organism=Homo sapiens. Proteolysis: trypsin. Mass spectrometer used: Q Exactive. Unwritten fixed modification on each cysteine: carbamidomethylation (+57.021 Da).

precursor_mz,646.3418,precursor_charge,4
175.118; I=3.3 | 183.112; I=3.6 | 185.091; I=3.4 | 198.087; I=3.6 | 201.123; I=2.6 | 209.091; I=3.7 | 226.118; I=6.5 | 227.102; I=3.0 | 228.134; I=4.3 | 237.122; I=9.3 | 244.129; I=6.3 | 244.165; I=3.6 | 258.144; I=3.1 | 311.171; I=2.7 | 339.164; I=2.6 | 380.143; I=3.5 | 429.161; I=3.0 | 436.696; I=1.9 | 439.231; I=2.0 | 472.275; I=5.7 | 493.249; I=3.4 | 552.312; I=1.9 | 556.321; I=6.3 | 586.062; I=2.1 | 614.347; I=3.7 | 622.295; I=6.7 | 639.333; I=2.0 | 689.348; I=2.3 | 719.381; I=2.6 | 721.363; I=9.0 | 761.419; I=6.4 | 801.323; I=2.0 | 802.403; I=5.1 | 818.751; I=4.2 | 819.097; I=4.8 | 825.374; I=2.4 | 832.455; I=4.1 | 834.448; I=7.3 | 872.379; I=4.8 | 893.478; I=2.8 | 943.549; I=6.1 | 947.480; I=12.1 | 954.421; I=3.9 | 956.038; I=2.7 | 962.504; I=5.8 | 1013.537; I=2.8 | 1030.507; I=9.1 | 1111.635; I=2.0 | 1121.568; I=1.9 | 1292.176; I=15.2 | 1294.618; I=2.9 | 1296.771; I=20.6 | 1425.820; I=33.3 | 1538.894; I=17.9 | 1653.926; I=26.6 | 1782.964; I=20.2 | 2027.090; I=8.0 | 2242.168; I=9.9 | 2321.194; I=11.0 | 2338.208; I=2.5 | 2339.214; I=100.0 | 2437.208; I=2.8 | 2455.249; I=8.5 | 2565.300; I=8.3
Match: KDPSEDKEDIESNLLRPTGVALR
How sure: 0.99
Other candidates: -
Mods: none
Formula: C109H184N32O40
Error: +1.3 ppm
Explained intensity: 57%
Source protein: Dysferlin (DYSF, O75923)
Residues: 355-377
Taxon: Homo sapiens
Measured neutral mass: 2581.338 Da
Fragment annotation:
175.118; I=3.3 = y(1) | 183.112; I=3.6 = unassigned | 185.091; I=3.4 = int. PS | 198.087; I=3.6 = unassigned | 201.123; I=2.6 = unassigned | 209.091; I=3.7 = unassigned | 226.118; I=6.5 = b(2)-18 | 227.102; I=3.0 = b(2)-17 | 228.134; I=4.3 = int. NL | 237.122; I=9.3 = unassigned | 244.129; I=6.3 = b(2) | 244.165; I=3.6 = unassigned | 258.144; I=3.1 = int. KE | 311.171; I=2.7 = unassigned | 339.164; I=2.6 = unassigned | 380.143; I=3.5 = unassigned | 429.161; I=3.0 = int. DPSE | 436.696; I=1.9 = unassigned | 439.231; I=2.0 = unassigned | 472.275; I=5.7 = unassigned | 493.249; I=3.4 = unassigned | 552.312; I=1.9 = unassigned | 556.321; I=6.3 = unassigned | 586.062; I=2.1 = unassigned | 614.347; I=3.7 = unassigned | 622.295; I=6.7 = unassigned | 639.333; I=2.0 = unassigned | 689.348; I=2.3 = unassigned | 719.381; I=2.6 = unassigned | 721.363; I=9.0 = unassigned | 761.419; I=6.4 = unassigned | 801.323; I=2.0 = unassigned | 802.403; I=5.1 = unassigned | 818.751; I=4.2 = y(22)^3 | 819.097; I=4.8 = unassigned | 825.374; I=2.4 = unassigned | 832.455; I=4.1 = unassigned | 834.448; I=7.3 = unassigned | 872.379; I=4.8 = unassigned | 893.478; I=2.8 = unassigned | 943.549; I=6.1 = unassigned | 947.480; I=12.1 = unassigned | 954.421; I=3.9 = unassigned | 956.038; I=2.7 = y(17)^2 | 962.504; I=5.8 = unassigned | 1013.537; I=2.8 = unassigned | 1030.507; I=9.1 = unassigned | 1111.635; I=2.0 = unassigned | 1121.568; I=1.9 = unassigned | 1292.176; I=15.2 = unassigned | 1294.618; I=2.9 = unassigned | 1296.771; I=20.6 = y(12) | 1425.820; I=33.3 = y(13) | 1538.894; I=17.9 = y(14) | 1653.926; I=26.6 = y(15) | 1782.964; I=20.2 = y(16) | 2027.090; I=8.0 = unassigned | 2242.168; I=9.9 = y(20) | 2321.194; I=11.0 = y(21)-18 | 2338.208; I=2.5 = unassigned | 2339.214; I=100.0 = y(21) | 2437.208; I=2.8 = y(22)-17 | 2455.249; I=8.5 = unassigned | 2565.300; I=8.3 = unassigned